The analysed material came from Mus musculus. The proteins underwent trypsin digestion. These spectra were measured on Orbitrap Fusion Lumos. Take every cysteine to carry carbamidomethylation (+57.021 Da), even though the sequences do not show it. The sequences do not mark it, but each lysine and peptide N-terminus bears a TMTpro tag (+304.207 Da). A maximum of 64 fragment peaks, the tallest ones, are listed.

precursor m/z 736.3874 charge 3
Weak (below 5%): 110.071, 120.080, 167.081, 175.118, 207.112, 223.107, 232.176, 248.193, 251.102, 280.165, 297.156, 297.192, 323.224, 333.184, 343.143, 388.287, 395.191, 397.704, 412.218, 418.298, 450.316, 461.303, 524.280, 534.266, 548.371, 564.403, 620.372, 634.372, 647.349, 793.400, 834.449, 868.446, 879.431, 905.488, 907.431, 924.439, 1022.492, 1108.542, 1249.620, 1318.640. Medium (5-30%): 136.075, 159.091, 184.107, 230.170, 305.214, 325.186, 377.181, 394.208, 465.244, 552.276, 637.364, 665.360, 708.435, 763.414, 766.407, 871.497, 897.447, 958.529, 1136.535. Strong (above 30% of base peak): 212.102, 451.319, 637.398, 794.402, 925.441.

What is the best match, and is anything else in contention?
CSIEMPNISYAWK
Confidence: confident

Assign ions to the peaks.
mz,ion
794.402,b4
925.441,b5
451.319,y1
637.398,y2
212.102,internal PN
708.435,y3
665.360,b3
552.276,b2
1136.535,b7
136.075,imm(Y)
958.529,y5
897.447,a5
465.244,b1
305.214,tag ion
637.364,a3
766.407,a4
871.497,y4
325.186,internal PNI
159.091,imm(W)
184.107,internal PN-CO
223.107,internal SY-CO
620.372,y2-NH3
1249.620,b8
1318.640,b9-H2O
647.349,b3-H2O
534.266,b2-H2O
251.102,internal SY
907.431,b5-H2O
412.218,internal PNIS
343.143,internal MPN
1022.492,b6
1108.542,a7
524.280,a2
Probable second peptide in the scan: TVEEAAQLALDYM[Oxidation]K (3+), giving b3 634.372, b4 763.414, b5 834.449, b6 905.488